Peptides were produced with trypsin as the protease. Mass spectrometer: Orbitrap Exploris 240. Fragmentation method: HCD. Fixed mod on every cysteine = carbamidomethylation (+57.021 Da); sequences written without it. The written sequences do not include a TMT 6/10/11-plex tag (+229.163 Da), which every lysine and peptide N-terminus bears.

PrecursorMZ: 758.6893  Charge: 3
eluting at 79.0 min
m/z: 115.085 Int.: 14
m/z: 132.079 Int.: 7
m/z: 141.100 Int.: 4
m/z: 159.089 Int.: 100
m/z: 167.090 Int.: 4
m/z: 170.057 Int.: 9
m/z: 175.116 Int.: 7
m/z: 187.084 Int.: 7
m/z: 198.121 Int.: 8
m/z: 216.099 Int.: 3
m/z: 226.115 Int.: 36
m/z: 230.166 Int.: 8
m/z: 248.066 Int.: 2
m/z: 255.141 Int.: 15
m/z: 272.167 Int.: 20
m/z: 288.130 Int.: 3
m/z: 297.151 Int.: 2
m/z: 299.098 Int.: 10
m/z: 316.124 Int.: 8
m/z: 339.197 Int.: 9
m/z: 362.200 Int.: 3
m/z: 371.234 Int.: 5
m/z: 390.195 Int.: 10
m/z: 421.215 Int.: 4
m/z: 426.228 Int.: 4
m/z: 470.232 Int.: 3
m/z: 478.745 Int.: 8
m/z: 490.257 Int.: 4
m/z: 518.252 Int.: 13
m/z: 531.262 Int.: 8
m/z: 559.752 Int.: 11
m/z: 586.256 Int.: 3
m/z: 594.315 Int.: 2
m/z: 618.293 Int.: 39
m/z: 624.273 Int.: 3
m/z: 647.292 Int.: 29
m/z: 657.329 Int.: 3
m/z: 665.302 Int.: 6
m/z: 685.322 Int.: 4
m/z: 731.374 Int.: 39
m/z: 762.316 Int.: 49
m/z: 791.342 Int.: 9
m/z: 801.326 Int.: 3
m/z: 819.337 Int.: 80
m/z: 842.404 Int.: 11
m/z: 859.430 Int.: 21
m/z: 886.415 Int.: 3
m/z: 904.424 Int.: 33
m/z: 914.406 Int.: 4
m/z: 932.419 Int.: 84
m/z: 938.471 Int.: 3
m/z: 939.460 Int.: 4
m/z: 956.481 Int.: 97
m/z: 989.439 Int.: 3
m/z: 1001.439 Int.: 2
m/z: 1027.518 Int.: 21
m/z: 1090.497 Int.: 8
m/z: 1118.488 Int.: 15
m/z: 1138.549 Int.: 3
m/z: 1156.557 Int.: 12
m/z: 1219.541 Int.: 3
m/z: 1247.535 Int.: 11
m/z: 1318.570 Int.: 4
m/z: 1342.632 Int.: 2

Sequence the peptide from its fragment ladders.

Given a precursor m/z of 758.6893 and a charge of 3+, the neutral mass equals 2273.046 Da.

y ions: C-terminus first, starting mass water plus a proton (19.018):
y1 175.116: +156.098 = R
y2 272.167: +97.051 = P
y3 371.234: +99.067 = V
y4 531.262: +160.028 = C(+57.02)
y5 618.293: +87.031 = S
y6 731.374: +113.081 = L/I
y7 859.430: +128.056 = Q
y8 956.481: +97.051 = P
y9 1027.518: +71.037 = A
y10 1156.557: +129.039 = E
y11 1342.632: +186.075 = W
Last y ion to whole peptide (MH+): 931.42 = an unresolved gap

b series, read from the N-terminus, beginning at a proton (1.007):
b1 390.195: +389.188 = C(+57.02) with the terminal +229.16
b2 518.252: +128.057 = Q
b3 647.292: +129.040 = E
b4 762.316: +115.024 = maybe D
b5 819.337: +57.021 = G
b6 932.419: +113.082 = L/I
b7 1118.488: +186.069 = W
b8 1247.535: +129.047 = E
b9 1318.570: +71.035 = A

Reading, N- to C-terminus: CQE[115.024 Da]GLWEAPQLSCVPR (unresolved stretches are given as masses). L is written for L/I.

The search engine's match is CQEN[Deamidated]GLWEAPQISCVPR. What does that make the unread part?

N[Deamidated] accounts for the 115.024 gap (calc. 115.027).
Its calculated mass is 2273.077 Da, and the precursor gives 2273.046.

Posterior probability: 99%
Fragment ions:
y(1) 175.116
y(2) 272.167
y(3) 371.234
y(4) 531.262
y(5) 618.293
y(6) 731.374
y(7) 859.430
y(8) 956.481
y(8)++ 478.745
y(9) 1027.518
y(10) 1156.557
y(11) 1342.632
b(1) 390.195
b(2) 518.252
b(3) 647.292
b(4) 762.316
b(5) 819.337
b(6) 932.419
b(7) 1118.488
b(8) 1247.535
b(9) 1318.570
y(2)-NH3 255.141
y(7)-NH3 842.404
y(7)-H2O++ 421.215
y(8)-H2O 938.471
y(8)-NH3 939.460
y(8)-NH3++ 470.232
y(10)-H2O 1138.549
b(5)-H2O 801.326
b(6)-H2O 914.406
a(1) 362.200
a(2) 490.257
a(5) 791.342
a(6) 904.424
a(7) 1090.497
a(8) 1219.541
int. PQ-CO 198.121
int. PQ 226.115
int. SC 248.066
int. WE-CO 288.130
int. APQ 297.151
int. WE 316.124
int. PQI 339.197
int. PQIS 426.228
int. PQISC 586.256
int. PQISCV 685.322
imm. W 159.089
tag ion 230.166